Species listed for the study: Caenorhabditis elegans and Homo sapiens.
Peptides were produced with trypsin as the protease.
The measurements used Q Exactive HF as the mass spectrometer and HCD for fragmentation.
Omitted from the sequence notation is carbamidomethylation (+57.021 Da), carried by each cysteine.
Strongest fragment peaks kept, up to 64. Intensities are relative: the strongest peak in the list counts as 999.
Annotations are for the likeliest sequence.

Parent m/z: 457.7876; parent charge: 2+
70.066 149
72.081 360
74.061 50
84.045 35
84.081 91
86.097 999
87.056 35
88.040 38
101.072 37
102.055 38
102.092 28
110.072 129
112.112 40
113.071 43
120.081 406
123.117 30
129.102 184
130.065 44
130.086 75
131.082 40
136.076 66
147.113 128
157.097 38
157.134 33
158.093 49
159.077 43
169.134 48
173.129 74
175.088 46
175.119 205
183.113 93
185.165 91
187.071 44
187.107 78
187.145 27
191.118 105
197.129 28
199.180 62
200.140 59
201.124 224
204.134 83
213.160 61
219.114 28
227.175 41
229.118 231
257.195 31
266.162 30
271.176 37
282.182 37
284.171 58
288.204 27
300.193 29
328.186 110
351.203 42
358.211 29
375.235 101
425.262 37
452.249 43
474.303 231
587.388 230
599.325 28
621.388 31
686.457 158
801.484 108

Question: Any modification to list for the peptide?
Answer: No, nothing to report.

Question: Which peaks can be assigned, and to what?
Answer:
- 175.119: y1
- 288.204: y2
- 375.235: y3
- 474.303: y4
- 587.388: y5
- 686.457: y6
- 801.484: y7
- 229.118: b2
- 328.186: b3
- 158.093: y1-NH3
- 271.176: y2-NH3
- 358.211: y3-NH3
- 201.124: a2
- 300.193: a3
- 185.165: int(VL-CO)
- 187.107: int(VS)
- 213.160: int(VL)
- 72.081: immonium V
- 86.097: immonium L/I
- 88.040: immonium D

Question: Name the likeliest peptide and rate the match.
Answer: LDVLVSIR (99%)

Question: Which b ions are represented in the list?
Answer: b2 and b3.

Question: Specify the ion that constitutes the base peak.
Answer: The peak at m/z 86.097 belongs to immonium L/I, i.e. the immonium ion of leucine or isoleucine.

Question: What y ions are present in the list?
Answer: y1, y2, y3, y4, y5, y6 and y7.

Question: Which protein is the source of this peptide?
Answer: Protein linkin (lnkn-1, P30639, Caenorhabditis elegans), residues 102 to 109.